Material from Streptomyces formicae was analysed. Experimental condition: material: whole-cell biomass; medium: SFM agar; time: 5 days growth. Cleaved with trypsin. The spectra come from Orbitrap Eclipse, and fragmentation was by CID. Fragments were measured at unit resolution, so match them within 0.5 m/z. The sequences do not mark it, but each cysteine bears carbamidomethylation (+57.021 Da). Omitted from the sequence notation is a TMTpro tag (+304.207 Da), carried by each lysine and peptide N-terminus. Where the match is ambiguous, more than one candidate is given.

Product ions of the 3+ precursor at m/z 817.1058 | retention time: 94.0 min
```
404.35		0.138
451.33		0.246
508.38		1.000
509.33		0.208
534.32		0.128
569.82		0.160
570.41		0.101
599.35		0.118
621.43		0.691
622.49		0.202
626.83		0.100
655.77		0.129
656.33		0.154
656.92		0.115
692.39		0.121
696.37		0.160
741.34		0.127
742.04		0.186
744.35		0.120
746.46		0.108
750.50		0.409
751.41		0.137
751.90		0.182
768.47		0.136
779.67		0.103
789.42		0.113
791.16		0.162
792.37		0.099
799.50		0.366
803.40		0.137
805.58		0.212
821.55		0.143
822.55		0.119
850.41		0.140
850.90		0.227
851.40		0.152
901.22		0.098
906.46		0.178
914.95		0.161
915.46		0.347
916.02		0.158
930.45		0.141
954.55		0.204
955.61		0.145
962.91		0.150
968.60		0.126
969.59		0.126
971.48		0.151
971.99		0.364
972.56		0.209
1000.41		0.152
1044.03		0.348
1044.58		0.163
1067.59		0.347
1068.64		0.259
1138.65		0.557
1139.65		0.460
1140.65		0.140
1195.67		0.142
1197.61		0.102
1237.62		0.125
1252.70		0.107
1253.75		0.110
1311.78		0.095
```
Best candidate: VAMNSFLAGGGDGFAELGK, firm, 99%
Formula: C97[13C]14H175N23[15N]4O32S | Theoretical neutral mass: 2448.2968 Da | Precursor mass error: -0.5 ppm | Intensity explained: 56% | Bond coverage: 13 of 18 | Protein match: 5'-nucleotidase (KY5_3801c, A0A291QAT5) | Protein positions: 555-573 | Species: Streptomyces formicae | Measured neutral mass: 2448.296 Da
What each peak is:
451.33 y1
508.38 y2
621.43 y3
750.50 y4
821.55 y5
968.60 y6
1140.65 y8
1197.61 y9
599.35 y9^2+
1311.78 y11
656.33 y11^2+
404.35 b1
954.55 b6
1067.59 b7
1138.65 b8
1195.67 b9
1252.70 b10
626.83 b10^2+
741.34 b13^2+
850.90 b15^2+
914.95 b16^2+
971.48 b17^2+
1237.62 y10-NH3
789.42 b5-H2O
509.33 y2 13C
622.49 y3 13C
751.41 y4 13C
955.61 b6 13C
1068.64 b7 13C
1139.65 b8 13C